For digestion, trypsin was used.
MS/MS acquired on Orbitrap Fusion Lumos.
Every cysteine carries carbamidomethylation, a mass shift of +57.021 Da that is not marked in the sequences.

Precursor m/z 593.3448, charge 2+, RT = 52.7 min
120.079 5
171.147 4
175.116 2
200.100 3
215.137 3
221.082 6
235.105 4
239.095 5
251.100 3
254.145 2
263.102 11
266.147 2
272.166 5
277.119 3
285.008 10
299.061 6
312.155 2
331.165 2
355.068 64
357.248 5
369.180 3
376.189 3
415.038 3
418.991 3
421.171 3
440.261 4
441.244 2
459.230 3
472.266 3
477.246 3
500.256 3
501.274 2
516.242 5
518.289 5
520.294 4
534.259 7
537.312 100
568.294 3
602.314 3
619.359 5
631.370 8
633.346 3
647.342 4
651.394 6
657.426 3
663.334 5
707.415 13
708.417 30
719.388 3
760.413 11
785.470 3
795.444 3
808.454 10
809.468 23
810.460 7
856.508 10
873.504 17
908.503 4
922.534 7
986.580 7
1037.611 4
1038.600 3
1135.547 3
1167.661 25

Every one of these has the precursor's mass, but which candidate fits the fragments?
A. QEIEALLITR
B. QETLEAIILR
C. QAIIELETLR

Best fit: C

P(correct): 99%
Assignments:
175.116 y1
200.100 b2
501.274 y4-NH3
518.289 y4
631.370 y5
760.413 y6
873.504 y7
986.580 y8